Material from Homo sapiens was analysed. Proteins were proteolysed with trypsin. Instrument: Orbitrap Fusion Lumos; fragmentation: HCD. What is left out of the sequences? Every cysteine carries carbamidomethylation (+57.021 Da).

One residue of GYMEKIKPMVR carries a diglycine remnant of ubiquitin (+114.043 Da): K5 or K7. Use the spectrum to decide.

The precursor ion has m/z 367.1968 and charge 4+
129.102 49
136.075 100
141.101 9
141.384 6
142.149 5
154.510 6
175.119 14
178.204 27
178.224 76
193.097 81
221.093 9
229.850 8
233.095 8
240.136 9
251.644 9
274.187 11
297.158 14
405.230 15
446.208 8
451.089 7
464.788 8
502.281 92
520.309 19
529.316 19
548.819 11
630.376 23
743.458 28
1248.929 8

y5 at 630.376 and y6 at 743.458: consistent with K5, not with K7. GYMEK(gg)IKPMVR, modified at K5.

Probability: 95%
Fragment matches: 136.075 (imm. Y); 175.119 (y1); 193.097 (a2); 221.093 (b2); 251.644 (y4++); 274.187 (y2); 405.230 (y3); 502.281 (y4); 548.819 (y8-H2O++); 630.376 (y5); 743.458 (y6)